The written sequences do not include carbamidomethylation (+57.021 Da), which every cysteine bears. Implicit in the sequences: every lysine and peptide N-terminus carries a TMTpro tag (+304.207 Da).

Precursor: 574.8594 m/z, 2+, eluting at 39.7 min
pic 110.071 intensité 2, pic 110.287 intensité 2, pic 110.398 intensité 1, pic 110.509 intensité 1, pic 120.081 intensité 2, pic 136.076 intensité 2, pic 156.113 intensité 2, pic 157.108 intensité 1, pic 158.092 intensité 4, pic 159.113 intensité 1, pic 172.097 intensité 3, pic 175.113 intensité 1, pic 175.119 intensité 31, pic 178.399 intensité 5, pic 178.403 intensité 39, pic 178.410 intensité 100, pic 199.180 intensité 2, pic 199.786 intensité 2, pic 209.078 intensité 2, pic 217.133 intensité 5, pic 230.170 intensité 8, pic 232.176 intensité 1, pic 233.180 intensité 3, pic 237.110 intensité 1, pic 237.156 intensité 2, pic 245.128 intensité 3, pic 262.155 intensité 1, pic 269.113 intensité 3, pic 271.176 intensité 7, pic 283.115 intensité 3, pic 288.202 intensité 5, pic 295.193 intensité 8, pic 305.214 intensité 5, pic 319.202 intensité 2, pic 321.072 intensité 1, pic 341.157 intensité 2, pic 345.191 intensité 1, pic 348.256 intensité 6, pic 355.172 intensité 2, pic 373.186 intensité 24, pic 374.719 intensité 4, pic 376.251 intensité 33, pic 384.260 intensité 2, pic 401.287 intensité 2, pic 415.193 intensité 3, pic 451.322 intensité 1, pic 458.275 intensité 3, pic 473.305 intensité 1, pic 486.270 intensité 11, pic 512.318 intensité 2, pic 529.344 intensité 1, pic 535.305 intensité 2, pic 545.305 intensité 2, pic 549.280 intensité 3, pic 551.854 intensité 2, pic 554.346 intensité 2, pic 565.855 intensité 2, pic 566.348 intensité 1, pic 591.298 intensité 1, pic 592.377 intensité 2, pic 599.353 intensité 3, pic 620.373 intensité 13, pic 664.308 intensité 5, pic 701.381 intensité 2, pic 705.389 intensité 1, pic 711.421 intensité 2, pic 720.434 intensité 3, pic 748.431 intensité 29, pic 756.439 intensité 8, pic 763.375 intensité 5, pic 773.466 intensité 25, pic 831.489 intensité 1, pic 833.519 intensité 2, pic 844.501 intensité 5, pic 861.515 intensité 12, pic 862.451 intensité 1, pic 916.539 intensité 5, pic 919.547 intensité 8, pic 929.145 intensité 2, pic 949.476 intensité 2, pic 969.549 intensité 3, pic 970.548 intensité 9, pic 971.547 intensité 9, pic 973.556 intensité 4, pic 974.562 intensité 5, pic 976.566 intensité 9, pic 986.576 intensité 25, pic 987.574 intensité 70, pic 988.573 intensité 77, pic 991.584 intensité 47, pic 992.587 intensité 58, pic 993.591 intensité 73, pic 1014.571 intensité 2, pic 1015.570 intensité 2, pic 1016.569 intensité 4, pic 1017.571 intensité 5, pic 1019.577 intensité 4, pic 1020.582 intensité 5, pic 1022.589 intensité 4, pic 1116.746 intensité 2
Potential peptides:
- APFQIIR, probability 99%
PTMs: only the fixed ones
Elemental formula: C48[13C]7H90N12[15N]2O12
Monoisotopic mass: 1147.7038 Da
Precursor mass error: +0.4 ppm
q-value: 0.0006
Protein match: N-acetyltaurine hydrolase (PTER, Q96BW5)
Precursor neutral mass: 1147.704 Da
Matched peaks: 120.081 imm(F), 157.108 y1-H2O, 158.092 y1-NH3, 175.119 y1, 271.176 y2-NH3, 288.202 y2, 305.214 cleaved tag, 348.256 a1, 373.186 int(PFQ), 376.251 b1, 384.260 y3-NH3, 401.287 y3, 473.305 b2, 486.270 int(PFQI), 512.318 y4-NH3, 529.344 y4, 565.855 precursor-H2O²⁺, 566.348 precursor-NH3²⁺, 592.377 a3, 599.353 int(PFQII), 620.373 b3, 720.434 a4, 748.431 b4, 756.439 y6-NH3, 773.466 y6, 833.519 a5, 861.515 b5

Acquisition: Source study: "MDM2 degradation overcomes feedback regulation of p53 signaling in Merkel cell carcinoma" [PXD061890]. Sample organism: Homo sapiens. Proteolysis: trypsin. Spectra from Orbitrap Fusion Lumos, fragmentation method HCD.